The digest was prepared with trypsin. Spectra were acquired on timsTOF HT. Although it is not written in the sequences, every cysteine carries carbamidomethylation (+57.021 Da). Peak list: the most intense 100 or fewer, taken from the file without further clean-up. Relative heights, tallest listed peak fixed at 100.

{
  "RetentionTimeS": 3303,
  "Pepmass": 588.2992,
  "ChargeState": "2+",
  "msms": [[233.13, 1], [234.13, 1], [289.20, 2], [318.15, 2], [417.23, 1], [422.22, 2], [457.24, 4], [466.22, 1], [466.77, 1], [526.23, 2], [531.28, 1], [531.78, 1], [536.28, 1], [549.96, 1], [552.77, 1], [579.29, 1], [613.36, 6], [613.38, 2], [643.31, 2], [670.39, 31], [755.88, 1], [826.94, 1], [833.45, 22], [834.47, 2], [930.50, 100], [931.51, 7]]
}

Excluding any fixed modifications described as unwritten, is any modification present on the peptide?
Modifications to report: none.

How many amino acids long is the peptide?
The peptide has 10 residues.

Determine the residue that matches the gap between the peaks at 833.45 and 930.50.
The gap amounts to 97.05; the matching residue is proline (P) at residue mass 97.05.

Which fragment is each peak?
613.36	y5
670.39	y6
833.45	y7
417.23	y7(2+)
930.50	y8
531.28	y9(2+)
457.24	y8-17(2+)
579.29	parent-18(2+)
318.15	int(PYG)
643.31	int(PYGPEV)
531.78	y9(2+) 13C
931.51	y8 13C

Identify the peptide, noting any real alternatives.
NMPYGPEVIR - almost certain

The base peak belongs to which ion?
m/z: 930.50 | Ion: y8 | Description: the last 8 residues (PYGPEVIR), charge 1+